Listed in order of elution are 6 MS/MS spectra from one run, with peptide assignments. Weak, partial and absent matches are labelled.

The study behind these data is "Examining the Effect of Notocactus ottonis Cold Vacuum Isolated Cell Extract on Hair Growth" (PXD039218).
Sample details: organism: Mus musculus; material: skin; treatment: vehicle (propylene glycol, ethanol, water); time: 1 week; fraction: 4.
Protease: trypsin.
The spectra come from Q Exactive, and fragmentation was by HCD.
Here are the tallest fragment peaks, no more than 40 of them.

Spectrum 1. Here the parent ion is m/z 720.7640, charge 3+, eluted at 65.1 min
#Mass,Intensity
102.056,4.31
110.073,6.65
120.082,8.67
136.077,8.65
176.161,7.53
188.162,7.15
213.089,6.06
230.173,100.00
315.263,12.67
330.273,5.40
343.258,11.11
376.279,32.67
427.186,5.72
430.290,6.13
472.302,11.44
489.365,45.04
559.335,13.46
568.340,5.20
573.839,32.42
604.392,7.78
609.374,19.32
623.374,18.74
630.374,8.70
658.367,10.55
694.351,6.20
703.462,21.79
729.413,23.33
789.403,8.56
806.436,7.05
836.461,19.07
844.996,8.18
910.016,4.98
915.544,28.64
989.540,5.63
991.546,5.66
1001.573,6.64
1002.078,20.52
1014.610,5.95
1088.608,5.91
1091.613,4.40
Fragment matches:
  376.279 y1 +K(tmt)
  489.365 y2 +I
  604.392 y3 +D
  703.462 y4 +V
  915.544 y6 +PD
  1014.610 y7 +V
  844.996 y11(2+)
  343.258 b1 +(tmt)-I
  472.302 b2 +E
  658.367 b4 +GE
  789.403 b5 +M
  573.839 b6(2+) +K(tmt)
  623.374 b7(2+) +V
  729.413 b9(2+) +PD
  836.461 b11(2+) +VD
  315.263 a1
  630.374 a4
  213.089 int PD
  427.186 int PDVD
  102.056 imm E
  230.173 intact tag
Assignment: (tmt)-IEGEMK(tmt)VPDVDIK(tmt)
Reliability: high, 99%
Molecular formula: C88[13C]12H169N18[15N]3O28S; Protein match: AHNAK nucleoprotein (Ahnak, E9Q616); Stretches of unproven order: G3-E4, P8-D9

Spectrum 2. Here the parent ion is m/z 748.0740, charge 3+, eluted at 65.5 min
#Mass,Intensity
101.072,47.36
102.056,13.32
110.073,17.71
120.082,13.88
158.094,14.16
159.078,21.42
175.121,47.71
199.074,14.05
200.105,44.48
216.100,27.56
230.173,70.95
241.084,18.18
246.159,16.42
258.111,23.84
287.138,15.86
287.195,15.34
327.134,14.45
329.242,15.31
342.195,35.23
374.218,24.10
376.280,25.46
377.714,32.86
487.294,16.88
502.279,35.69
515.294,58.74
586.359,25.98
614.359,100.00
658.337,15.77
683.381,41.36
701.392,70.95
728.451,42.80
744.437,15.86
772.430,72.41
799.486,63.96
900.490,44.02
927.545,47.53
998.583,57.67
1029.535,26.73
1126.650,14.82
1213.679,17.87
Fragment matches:
  175.121 y1 +R
  246.159 y2 +A
  374.218 y3 +Q
  502.279 y4 +Q
  728.451 y6 +IL
  799.486 y7 +A
  927.545 y8 +Q
  998.583 y9 +A
  1126.650 y10 +Q
  1213.679 y11 +S
  287.195 b1 +(tmt)-G
  515.294 b3 +PM
  614.359 b4 +V
  701.392 b5 +S
  772.430 b6 +A
  900.490 b7 +Q
  1029.535 b8 +E
  158.094 y1-NH3
  683.381 b5-H2O
  487.294 a3
  744.437 a6
  159.078 int SA
  200.105 int AQ
  216.100 int SQ
  258.111 int QE
  287.138 int SAQ
  101.072 imm Q
  102.056 imm E
  230.173 intact tag
Assignment: (tmt)-GPMVSAQESQAQAILQQAR
Reliability: high, 99%
Molecular formula: C91[13C]4H161N28[15N]O31S; Protein match: Collagen alpha-1(V) chain (Col5a1, O88207); Protein positions: 536-554; Stretches of unproven order: P2-M3

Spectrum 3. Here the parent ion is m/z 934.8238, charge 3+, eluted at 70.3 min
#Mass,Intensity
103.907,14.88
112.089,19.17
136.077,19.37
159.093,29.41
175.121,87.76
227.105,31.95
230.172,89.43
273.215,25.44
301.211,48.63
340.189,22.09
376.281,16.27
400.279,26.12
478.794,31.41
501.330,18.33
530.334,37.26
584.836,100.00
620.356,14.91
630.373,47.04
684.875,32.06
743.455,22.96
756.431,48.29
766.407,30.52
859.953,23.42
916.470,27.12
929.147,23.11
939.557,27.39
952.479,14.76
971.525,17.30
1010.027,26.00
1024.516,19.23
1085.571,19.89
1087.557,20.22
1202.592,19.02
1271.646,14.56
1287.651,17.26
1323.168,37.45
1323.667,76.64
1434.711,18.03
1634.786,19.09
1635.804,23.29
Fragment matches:
  175.121 y1 +R
  530.334 y4 +ILE
  756.431 y6 +PE
  971.525 y8 +SQ
  1085.571 y9 +N
  1271.646 y10 +W
  1434.711 y11 +Y
  1634.786 y13 +AE
  301.211 b1 +(tmt)-A
  400.279 b2 +V
  501.330 b3 +T
  630.373 b4 +E
  743.455 b5 +L
  478.794 b7(2+) +GR
  584.836 b9(2+) +PD
  620.356 b10(2+) +A
  684.875 b11(2+) +E
  766.407 b12(2+) +Y
  916.470 b14(2+) +WN
  939.557 b7-NH3
  273.215 a1
  929.147 p-NH3(3+)
  227.105 int PE
  340.189 int PEI
  112.089 imm R-NH3
  136.077 imm Y
  159.093 imm W
  230.172 intact tag
Assignment: (tmt)-AVTELGRPDAEYWNSQPEILER
Reliability: high, 99%
Molecular formula: C121[13C]4H193N32[15N]O40; Stretches of unproven order: G6-R7, P8-D9, S15-Q16, P17-E18, I19-E21

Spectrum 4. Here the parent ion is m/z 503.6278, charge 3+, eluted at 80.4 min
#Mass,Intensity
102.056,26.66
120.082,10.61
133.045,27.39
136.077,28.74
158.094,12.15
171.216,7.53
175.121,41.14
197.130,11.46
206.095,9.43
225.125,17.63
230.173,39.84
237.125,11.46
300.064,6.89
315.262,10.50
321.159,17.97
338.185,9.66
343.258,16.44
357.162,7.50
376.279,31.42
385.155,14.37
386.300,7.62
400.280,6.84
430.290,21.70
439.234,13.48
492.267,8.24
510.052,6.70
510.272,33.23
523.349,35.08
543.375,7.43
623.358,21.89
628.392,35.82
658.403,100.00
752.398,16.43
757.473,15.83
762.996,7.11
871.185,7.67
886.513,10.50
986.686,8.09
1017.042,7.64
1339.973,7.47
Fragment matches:
  175.121 y1 +R
  338.185 y2 +Y
  439.234 y3 +T
  510.272 y4 +A
  623.358 y5 +I
  752.398 y6 +E
  343.258 b1 +(tmt)-L
  430.290 b2 +S
  543.375 b3 +L
  658.403 b4 +D
  757.473 b5 +V
  886.513 b6 +E
  158.094 y1-NH3
  321.159 y2-NH3
  315.262 a1
  102.056 imm E
  136.077 imm Y
  230.173 intact tag
Assignment: (tmt)-LSLDVEIATYR
Reliability: high, 99%
Molecular formula: C65[13C]4H114N15[15N]O21; Stretches of unproven order: none

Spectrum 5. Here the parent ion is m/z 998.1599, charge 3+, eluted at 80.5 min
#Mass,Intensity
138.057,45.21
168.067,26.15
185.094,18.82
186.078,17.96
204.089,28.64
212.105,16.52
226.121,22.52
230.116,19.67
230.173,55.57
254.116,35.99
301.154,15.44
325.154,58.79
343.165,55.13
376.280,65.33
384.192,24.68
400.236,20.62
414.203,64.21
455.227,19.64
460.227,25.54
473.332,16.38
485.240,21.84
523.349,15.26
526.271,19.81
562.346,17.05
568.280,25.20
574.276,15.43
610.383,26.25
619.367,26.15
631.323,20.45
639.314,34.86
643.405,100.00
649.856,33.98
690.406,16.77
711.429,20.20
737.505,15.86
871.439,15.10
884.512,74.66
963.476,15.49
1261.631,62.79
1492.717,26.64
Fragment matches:
  376.280 y1 +K(tmt)
  562.346 y3 +GE
  619.367 y4 +G
  690.406 y5 +A
  1261.631 y12
  631.323 y12(2+)
  1492.717 y15 +SGS
  185.094 b2 +(ac)-AA
  343.165 b4 +SA
  414.203 b5 +A
  485.240 b6 +A
  574.276 y11-NH3(2+)
  254.116 b3-H2O
  325.154 b4-H2O
  568.280 b7-H2O
  639.314 b8-H2O
  212.105 int ASA-H2O
  230.116 int ASA
  301.154 int ASAA
  230.173 intact tag
Assignment: (ac)-AASAAATAAASAATAASAASGSPGSGEGSAGGEK(tmt)
Reliability: fairly high, 90%
Molecular formula: C117[13C]4H199N36[15N]O51; Protein match: Transcription intermediary factor 1-beta (Trim28, Q62318); Protein positions: 2-35; Stretches of unproven order: A1-A2, S3-A4, T7-A19, S20-S22, P23-S29, G32-E33

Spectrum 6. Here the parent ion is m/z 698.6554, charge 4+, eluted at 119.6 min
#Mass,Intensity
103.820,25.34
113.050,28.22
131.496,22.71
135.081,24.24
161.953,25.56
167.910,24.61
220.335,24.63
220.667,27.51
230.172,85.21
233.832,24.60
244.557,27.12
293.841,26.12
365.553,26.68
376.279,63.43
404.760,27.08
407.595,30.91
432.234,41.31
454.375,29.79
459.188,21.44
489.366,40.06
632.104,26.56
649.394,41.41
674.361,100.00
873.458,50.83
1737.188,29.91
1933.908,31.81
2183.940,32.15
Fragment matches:
  376.279 y1 +K(tmt)
  489.366 y2 +L
  649.394 y3 +C(cam)
  432.234 b2 +(tmt)-SD
  674.361 b4 +LE
  873.458 b6 +AQ
  230.172 intact tag
Assignment: (tmt)-SDLEAQVESLK(tmt)EELLC(cam)LK(tmt)
Reliability: low, 45%
Other possibilities: (tmt)-SDLEAQVESLK(tmt)EELIC(cam)LK(tmt) (low, 45%)
I/L variants: identical fragment masses.